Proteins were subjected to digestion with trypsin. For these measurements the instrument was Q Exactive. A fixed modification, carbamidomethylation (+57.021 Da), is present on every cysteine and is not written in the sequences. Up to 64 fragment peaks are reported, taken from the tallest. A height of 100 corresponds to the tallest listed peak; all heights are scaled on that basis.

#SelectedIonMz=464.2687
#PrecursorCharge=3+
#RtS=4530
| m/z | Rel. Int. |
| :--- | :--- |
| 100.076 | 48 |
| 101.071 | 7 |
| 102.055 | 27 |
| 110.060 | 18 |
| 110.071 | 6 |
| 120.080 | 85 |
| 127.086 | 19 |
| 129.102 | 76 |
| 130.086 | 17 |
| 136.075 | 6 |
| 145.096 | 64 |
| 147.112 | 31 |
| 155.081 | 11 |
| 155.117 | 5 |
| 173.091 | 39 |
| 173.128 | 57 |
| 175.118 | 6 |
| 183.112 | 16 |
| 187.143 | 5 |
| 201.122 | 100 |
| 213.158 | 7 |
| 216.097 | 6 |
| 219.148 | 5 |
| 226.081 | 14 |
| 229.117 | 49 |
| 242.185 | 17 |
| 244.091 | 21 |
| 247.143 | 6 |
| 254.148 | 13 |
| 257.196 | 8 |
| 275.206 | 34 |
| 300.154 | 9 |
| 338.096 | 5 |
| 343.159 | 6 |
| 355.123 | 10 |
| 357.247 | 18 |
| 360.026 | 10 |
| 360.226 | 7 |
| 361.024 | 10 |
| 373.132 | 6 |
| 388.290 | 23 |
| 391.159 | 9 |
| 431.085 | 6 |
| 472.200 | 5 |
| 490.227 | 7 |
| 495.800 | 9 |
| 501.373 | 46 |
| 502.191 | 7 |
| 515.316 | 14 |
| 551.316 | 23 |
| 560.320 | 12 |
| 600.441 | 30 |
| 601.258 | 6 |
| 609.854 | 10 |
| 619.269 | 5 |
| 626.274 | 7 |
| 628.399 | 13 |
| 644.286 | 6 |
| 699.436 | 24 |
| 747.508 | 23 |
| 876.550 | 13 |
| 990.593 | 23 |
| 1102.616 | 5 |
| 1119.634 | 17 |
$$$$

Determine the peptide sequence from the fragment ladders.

The 3+ precursor at m/z 464.2687 corresponds to a neutral mass of 1389.784 Da.

y ladder (C-terminus first), start = water + proton (19.018):
y1 147.112: +128.094 = K
y2 275.206: +128.094 = K
y3 388.290: +113.084 = L/I
y4 501.373: +113.083 = L/I
y5 600.441: +99.068 = V
y6 747.508: +147.067 = F
y7 876.550: +129.042 = E
y8 990.593: +114.043 = N
y9 1119.634: +129.041 = E
Going from the last y ion to the whole peptide (MH+): 271.16 = a stretch that the mass alone does not identify

b ions, from the N-terminus, starting at a proton (1.007):
b2 173.091: +172.084 = tentatively A + T, order unknown
b? 644.286: +471.195 = a stretch that the mass alone does not identify

From b 173.091, y 1119.634 and the neutral mass: 99.07 = V

Putting the steps together: <gap 172.084>VENEFVLLKK. This is not a full sequence. Mass does not tell L from I, so L stands for either.

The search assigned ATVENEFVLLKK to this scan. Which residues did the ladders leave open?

172.084 = AT (calculated 172.085)
Peptide mass: 1389.787 Da (calculated).

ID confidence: firm
Peak labels: 201.122 (int(TV)); 120.080 (imm. F); 129.102 (y1-18); 145.096 (a2); 173.128 (int(TV-28)); 229.117 (int(VE)); 501.373 (y4); 173.091 (b2); 275.206 (y2); 147.112 (y1); 600.441 (y5); 102.055 (imm. E); 388.290 (y3); 747.508 (y6); 990.593 (y8); 551.316 (y9-18^2+); 244.091 (int(EN)); 242.185 (int(LK)); 130.086 (y1-17); 1119.634 (y9); 183.112 (int(TV-18)); 226.081 (int(EN-18)); 876.550 (y7); 254.148 (b3-18); 560.320 (y9^2+); 155.081 (b2-18); 609.854 (y10^2+); 355.123 (int(ENE-18)); 391.159 (int(NEF)); 495.800 (y8^2+); 257.196 (y2-18); 213.158 (int(VL)); 360.226 (int(FVL)); 626.274 (b6-18); 490.227 (int(NEFV)); 216.097 (int(EN-28)); 247.143 (int(FV)); 343.159 (int(VEN)); 373.132 (int(ENE)); 644.286 (b6); 1102.616 (y9-17); 219.148 (int(FV-28)); 472.200 (int(VENE))